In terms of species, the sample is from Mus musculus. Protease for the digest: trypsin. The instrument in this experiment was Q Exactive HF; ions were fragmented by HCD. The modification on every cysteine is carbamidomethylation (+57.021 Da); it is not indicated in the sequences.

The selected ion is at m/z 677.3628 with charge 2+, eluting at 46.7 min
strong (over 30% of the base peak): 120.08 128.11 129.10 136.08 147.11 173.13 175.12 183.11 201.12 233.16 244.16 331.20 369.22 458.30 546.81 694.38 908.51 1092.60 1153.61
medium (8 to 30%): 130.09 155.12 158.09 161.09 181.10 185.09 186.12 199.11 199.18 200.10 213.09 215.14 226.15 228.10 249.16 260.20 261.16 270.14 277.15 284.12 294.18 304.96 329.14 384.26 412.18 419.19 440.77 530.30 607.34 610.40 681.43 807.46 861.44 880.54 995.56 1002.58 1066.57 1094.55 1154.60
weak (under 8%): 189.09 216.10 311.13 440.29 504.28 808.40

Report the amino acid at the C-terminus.
The residue is lysine (K).

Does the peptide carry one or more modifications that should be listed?
Negative.

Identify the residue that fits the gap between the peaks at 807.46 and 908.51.
The two peaks differ by 101.05; this matches threonine (T), residue mass 101.05.

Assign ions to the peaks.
{"y1 +K": 147.11, "y2 +P": 244.16, "y3 +S": 331.20, "y5 +YL": 607.34, "y6 +S": 694.38, "y7 +L": 807.46, "y8 +T": 908.51, "y10 +GT": 1066.57, "y11 +S": 1153.61, "b2 +VT": 201.12, "y1-H2O": 129.10, "y1-NH3": 130.09, "y2-H2O": 226.15, "b2-H2O": 183.11, "b3-H2O": 270.14, "a2": 173.13, "internal-TS-CO": 161.09, "internal-SP": 185.09, "internal-TS": 189.09, "internal-TL": 215.14, "internal-YL-CO": 249.16, "internal-YL": 277.15, "immonium Y": 136.08}

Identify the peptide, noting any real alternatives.
* VTSGTTLSYLSPK: 99%

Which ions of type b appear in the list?
b2.

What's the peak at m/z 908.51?
The identity of the m/z 908.51 peak is y8: the last 8 residues (TLSYLSPK), charge 1+.

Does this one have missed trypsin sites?
None were missed.

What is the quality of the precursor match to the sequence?
The computed m/z is 677.3666; the error is therefore -5.7 ppm.